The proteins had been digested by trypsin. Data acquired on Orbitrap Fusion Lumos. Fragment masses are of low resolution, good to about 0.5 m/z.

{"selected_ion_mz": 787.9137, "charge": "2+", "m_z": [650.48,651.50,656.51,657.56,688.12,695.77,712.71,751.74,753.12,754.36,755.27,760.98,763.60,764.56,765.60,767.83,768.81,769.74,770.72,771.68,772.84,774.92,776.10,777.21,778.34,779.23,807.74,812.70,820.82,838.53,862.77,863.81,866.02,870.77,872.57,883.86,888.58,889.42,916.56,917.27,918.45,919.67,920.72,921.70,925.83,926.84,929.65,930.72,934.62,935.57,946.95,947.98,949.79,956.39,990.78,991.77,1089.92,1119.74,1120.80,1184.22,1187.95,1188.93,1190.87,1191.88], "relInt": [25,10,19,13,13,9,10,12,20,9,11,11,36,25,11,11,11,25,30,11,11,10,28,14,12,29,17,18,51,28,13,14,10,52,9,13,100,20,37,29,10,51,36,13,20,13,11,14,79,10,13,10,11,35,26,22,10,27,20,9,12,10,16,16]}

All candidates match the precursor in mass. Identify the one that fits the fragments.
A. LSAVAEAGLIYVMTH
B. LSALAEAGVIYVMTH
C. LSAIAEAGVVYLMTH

B fits best.

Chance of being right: 0.98
Fragment ions: y5 650.48, y5 isotope 651.50, b7 656.51, y6 763.60, precursor-H2O++ 779.23, b9 812.70, y7 862.77, y8 919.67, y8 isotope 920.72, y9 990.78, y10 1119.74, y10 isotope 1120.80, y11 1190.87